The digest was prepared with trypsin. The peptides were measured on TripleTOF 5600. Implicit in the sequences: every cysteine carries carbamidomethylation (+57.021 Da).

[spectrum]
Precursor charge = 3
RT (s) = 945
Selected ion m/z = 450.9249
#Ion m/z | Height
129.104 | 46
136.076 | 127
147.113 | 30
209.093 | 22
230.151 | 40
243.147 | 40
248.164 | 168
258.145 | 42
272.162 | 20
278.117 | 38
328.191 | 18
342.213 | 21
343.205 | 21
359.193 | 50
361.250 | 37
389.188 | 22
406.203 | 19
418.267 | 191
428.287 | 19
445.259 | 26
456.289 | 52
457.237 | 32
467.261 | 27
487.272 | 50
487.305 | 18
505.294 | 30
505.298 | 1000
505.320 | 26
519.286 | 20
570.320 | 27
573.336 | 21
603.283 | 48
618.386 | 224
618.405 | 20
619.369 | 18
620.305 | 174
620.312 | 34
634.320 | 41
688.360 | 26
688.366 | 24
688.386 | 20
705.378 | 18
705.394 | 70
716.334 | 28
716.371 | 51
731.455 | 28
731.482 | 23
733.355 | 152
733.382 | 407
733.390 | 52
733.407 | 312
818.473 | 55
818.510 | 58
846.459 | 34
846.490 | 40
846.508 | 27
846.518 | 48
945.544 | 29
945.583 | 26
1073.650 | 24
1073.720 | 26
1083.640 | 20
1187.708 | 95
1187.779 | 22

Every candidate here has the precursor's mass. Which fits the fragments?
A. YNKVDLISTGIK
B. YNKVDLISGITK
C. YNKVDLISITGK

Candidate B: YNKVDLISGITK. A count of matched b and y ions gives 15 for A, 17 for B and 15 for C.

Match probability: 99%
Peak annotations: y1-H2O at 129.104, Y immonium at 136.076, y1 at 147.113, y2-H2O at 230.151, int. NK at 243.147, y2 at 248.164, int. ISG at 258.145, int. GIT at 272.162, b2 at 278.117, int. NKV at 342.213, int. SGIT at 359.193, y3 at 361.250, b3-NH3 at 389.188, b3 at 406.203, y4 at 418.267, precursor-NH3^3 at 445.259, b8^2 at 467.261, b4-H2O at 487.272, y5 at 505.298, b5-NH3 at 603.283, y6 at 618.386, b5 at 620.305, a6 at 705.394, b6-NH3 at 716.371, y7 at 731.455, b6 at 733.390, a7 at 818.473, b7 at 846.459, y8 at 846.490, y9 at 945.544, y10 at 1073.650, y11 at 1187.708